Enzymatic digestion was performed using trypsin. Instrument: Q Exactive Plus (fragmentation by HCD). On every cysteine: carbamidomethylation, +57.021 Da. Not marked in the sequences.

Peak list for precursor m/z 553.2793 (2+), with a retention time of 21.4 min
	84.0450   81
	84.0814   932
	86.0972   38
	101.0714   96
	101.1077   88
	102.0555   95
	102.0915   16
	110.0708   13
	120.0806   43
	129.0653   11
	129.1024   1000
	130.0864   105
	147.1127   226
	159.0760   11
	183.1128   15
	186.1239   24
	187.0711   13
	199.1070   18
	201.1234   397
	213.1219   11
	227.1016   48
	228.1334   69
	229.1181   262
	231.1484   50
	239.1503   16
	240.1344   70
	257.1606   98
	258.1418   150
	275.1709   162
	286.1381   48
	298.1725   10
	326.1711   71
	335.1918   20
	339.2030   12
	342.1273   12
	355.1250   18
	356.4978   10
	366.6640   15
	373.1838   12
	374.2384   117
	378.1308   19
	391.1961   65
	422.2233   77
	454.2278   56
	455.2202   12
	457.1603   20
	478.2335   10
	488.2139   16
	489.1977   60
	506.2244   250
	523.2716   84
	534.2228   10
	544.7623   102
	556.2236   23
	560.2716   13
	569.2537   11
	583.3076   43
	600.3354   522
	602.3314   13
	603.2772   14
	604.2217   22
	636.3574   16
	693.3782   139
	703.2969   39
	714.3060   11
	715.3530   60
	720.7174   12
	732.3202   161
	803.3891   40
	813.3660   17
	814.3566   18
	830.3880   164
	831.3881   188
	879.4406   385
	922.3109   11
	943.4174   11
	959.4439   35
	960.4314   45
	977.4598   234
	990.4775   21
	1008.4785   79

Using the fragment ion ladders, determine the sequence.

The precursor's neutral mass is 1104.544 Da, given m/z 553.2793 and charge 2+.

y series from the C-terminal end, starting value H2O + H+ (19.018):
y1 147.1127: +128.0949 = K
y2 275.1709: +128.0582 = Q
y3 374.2384: +99.0675 = V
y5 600.3354: +226.0970 = tentatively E + P, order unknown
y7 830.3880: +230.0526 = possibly D + D
y8 977.4598: +147.0718 = F
Between the last y ion and the whole peptide (MH+): 128.09 = K

We read the b series from the N-terminus, starting from a proton (1.007):
b ion 391.1961: +390.1888 = a gap, not read here
b ion 506.2244: +115.0283 = D
b ion 603.2772: +97.0528 = P
b ion 732.3202: +129.0430 = E
b ion 831.3881: +99.0679 = V
b ion 959.4439: +128.0558 = Q
Spacing between the final b ion and MH+ minus water: 128.10 = K

From b 391.1961, y 830.3880 and the neutral mass: 115.03 = D

Assigned peptide KFDDPEVQK, theoretical mass 1104.545 Da.

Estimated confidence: 99%
Interpreted peaks: 84.0450 [imm. E-H2O]; 84.0814 [imm. K-NH3]; 101.0714 [imm. Q]; 101.1077 [a1]; 102.0555 [imm. E]; 120.0806 [imm. F]; 129.1024 [y1-H2O]; 130.0864 [y1-NH3]; 147.1127 [y1]; 257.1606 [y2-H2O]; 258.1418 [y2-NH3]; 275.1709 [y2]; 326.1711 [internal-PEV]; 342.1273 [internal-DPE]; 366.6640 [b6(2+)]; 373.1838 [b3-H2O]; 374.2384 [y3]; 378.1308 [internal-FDD]; 391.1961 [b3]; 454.2278 [internal-PEVQ]; 488.2139 [b4-H2O]; 489.1977 [b4-NH3]; 506.2244 [b4]; 544.7623 [precursor-NH3(2+)]; 583.3076 [y5-NH3]; 600.3354 [y5]; 603.2772 [b5]; 714.3060 [b6-H2O]; 732.3202 [b6]; 803.3891 [a7]; 814.3566 [b7-NH3]; 830.3880 [y7]; 831.3881 [b7]; 959.4439 [b8]; 960.4314 [y8-NH3]; 977.4598 [y8]